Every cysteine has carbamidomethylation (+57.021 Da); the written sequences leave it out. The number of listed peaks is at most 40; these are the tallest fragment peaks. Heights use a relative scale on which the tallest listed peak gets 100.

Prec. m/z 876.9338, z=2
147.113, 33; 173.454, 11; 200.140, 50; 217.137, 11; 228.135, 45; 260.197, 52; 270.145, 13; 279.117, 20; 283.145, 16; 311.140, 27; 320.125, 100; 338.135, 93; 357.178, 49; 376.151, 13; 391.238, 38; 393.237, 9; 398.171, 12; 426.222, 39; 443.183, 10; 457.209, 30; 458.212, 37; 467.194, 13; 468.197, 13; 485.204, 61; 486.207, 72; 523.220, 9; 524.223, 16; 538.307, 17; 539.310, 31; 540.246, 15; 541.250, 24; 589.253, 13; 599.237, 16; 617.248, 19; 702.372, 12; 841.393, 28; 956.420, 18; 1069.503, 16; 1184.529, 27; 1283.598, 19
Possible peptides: {"NIEIVDIDSNVDHNR": "99%"}
Formula: C72H117N23O28; Order taken from the database: N1-I2, S9-V11, H13-R15
Assigned peaks: y3 at 426.222; y4 at 541.250; y7 at 841.393; y8 at 956.420; y9 at 1069.503; y10 at 1184.529; y11 at 1283.598; b2 at 228.135; b3 at 357.178; y4-NH3 at 524.223; a2 at 200.140

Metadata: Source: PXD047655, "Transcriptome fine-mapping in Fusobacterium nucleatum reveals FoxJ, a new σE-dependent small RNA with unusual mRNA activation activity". Source organism: Fusobacterium nucleatum subsp. nucleatum ATCC 23726. Conditions of this sample: strain: ATCC 23726; material: cells; genome: NZ_CP028109.1. The peptides come from proteins digested with trypsin. Precursors were fragmented using HCD; instrument: Orbitrap Fusion.